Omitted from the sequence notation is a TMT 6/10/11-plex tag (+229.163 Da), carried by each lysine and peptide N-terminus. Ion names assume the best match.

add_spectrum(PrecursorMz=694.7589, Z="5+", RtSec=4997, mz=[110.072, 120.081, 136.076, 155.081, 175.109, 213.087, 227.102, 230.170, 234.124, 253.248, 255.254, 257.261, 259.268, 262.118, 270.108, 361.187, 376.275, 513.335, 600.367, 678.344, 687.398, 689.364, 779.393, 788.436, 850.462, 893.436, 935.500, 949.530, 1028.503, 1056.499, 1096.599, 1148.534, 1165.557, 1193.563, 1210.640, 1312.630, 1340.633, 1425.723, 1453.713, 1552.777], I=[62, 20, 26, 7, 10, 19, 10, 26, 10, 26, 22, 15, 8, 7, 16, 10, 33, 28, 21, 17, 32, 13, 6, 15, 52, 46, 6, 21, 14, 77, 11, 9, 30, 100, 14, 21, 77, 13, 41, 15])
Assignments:
110.072 H immonium
120.081 F immonium
136.076 Y immonium
155.081 internal-GP
213.087 internal-PD
227.102 internal-PE
230.170 whole tag
234.124 internal-NF-CO
262.118 internal-NF
270.108 internal-GPD
361.187 internal-VNF
376.275 y1
513.335 y2
600.367 y3
678.344 b3
687.398 y4
779.393 b4
850.462 y5
893.436 b5
949.530 y6
1028.503 a6
1056.499 b6
1096.599 y7
1165.557 a7
1193.563 b7
1210.640 y8
1312.630 a8
1340.633 b8
1425.723 a9
1453.713 b9
1552.777 b10
Proposed sequence: WFDTNYHFIVPELGPDVNFVYSSHK, 99%
Share of listed intensity explained: 88%
Organism: Pisum sativum
Order taken from the database: W1-D3, P11-V17

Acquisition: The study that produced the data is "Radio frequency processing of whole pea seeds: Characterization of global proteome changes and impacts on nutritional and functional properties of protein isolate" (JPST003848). In terms of species, the sample is from Lathyrus oleraceus subsp. oleraceus. Experimental condition: material: seed protein isolate. Protease: trypsin. The mass spectrometer was Q Exactive.